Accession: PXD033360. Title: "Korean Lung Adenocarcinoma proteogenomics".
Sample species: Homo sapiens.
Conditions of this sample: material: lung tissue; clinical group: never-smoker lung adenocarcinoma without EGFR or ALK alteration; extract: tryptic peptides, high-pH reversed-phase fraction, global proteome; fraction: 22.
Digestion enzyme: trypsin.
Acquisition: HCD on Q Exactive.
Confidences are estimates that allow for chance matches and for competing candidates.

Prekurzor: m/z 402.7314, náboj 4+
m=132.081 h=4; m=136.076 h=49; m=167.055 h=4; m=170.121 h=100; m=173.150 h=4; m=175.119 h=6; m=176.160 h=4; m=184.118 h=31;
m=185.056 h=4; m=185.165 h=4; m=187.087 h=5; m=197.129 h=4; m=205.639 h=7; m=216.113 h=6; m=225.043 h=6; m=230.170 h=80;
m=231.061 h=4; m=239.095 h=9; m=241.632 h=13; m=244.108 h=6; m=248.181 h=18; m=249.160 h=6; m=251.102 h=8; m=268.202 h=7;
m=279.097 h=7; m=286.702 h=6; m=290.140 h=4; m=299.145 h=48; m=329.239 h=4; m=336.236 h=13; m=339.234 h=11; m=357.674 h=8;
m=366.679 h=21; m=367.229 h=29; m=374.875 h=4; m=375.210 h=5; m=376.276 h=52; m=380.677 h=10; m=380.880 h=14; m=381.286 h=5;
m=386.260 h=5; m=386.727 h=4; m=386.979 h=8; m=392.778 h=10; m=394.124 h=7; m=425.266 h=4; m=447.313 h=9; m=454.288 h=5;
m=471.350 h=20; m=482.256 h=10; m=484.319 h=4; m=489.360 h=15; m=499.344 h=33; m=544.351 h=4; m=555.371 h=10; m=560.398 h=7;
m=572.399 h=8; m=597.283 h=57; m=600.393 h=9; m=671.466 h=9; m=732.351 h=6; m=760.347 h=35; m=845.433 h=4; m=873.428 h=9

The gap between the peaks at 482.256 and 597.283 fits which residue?
The distance between the peaks is 115.027, which fits the residue mass of aspartate (D), 115.027.

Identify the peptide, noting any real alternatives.
#1 [+229.1629]-HDDYLVM[+15.9949]LK[+229.1629] - very likely

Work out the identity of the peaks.
230.170 is cleaved tag; 597.283 is b3; 376.276 is y1; 136.076 is imm(Y); 299.145 is b3²⁺; 760.347 is b4; 184.118 is b1²⁺; 367.229 is b1; 471.350 is y2-H2O; 489.360 is y2; 241.632 is b2²⁺; 339.234 is a1; 482.256 is b2; 380.677 is b4²⁺; 671.466 is y4-CH4SO; 873.428 is b5; 251.102 is internal DY-CO; 572.399 is y3-CH4SO; 394.124 is internal DDY; 279.097 is internal DY; 732.351 is a4; 386.727 is prec-CH4SO⁴⁺; 290.140 is b3-H2O²⁺; 231.061 is internal DD; 845.433 is a5

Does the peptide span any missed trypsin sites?
Zero missed sites.

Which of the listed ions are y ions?
y1 and y2.

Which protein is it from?
RNA transcription, translation and transport factor protein (RTRAF, Q9Y224), residues 146 to 154.